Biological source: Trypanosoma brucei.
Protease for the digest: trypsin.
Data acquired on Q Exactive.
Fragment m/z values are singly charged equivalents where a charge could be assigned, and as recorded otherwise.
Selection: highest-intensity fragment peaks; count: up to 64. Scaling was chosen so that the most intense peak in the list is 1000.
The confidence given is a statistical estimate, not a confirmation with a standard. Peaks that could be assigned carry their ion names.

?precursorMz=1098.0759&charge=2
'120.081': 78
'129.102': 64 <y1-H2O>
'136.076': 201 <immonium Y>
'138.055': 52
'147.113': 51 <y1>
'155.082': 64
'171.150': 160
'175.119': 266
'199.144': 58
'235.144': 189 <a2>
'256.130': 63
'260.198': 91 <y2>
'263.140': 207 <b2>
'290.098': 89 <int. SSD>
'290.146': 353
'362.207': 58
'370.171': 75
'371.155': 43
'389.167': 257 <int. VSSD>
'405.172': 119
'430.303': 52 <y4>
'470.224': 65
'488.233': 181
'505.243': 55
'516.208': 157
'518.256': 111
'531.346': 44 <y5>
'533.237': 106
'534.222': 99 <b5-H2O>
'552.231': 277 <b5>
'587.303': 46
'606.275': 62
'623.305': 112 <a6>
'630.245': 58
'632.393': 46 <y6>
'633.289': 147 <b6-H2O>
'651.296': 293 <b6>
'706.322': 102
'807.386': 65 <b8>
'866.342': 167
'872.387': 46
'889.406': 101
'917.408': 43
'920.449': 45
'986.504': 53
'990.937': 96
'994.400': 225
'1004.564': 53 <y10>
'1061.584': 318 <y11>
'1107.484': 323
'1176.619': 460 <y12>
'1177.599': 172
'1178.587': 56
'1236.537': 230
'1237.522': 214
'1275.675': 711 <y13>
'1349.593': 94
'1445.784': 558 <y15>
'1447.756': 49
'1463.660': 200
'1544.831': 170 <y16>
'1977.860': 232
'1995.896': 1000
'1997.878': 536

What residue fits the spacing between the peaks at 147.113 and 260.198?
Delta = 113.085; match: leucine or isoleucine (L/I) (residue mass 113.084).

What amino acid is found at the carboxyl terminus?
K, that is, lysine.

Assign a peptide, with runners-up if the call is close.
1) YVSSDVVGIVN[Deamidated]GGVSETTAVLK [0.99]

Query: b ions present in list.
b2, b5, b6 and b8.

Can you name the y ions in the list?
y1, y2, y4, y5, y6, y10, y11, y12, y13, y15 and y16.

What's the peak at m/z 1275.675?
Peak at m/z 1275.675, assigned y13: the last 13 residues (VNGGVSETTAVLK), charge 1+.